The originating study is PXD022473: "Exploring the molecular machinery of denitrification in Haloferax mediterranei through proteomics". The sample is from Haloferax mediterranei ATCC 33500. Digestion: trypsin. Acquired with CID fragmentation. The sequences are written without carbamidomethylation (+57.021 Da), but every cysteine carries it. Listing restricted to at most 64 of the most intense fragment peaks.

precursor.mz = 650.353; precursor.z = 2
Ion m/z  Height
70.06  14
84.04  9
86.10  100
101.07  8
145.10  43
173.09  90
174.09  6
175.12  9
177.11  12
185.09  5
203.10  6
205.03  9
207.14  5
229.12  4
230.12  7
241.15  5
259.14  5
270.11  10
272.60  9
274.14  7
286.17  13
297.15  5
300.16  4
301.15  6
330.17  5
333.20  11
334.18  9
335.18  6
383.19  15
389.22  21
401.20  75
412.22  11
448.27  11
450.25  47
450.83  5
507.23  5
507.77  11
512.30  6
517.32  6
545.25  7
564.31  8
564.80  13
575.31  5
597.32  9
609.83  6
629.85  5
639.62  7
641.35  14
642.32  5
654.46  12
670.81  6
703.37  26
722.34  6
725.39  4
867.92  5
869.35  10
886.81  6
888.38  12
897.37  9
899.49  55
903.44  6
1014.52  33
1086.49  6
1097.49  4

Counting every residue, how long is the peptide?
12 amino acid residues.

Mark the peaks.
immonium L/I at 86.10, b2 at 173.09, b4 at 401.20, y8 at 899.49, y8²⁺ at 450.25, a2 at 145.10, y9 at 1014.52, y6 at 703.37, y3 at 389.22, b4-H2O at 383.19, immonium P at 70.06, parent-H2O²⁺ at 641.35, b3 at 286.17, int(PVQS) at 412.22, y9²⁺ at 507.77, y1 at 175.12, b6 at 597.32, immonium Q at 101.07, y10²⁺ at 564.31, y5 at 575.31, int(ID) at 229.12, int(AID) at 300.16, b7 at 725.39

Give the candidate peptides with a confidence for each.
TAIDPVQSVVDR
Match probability: 99%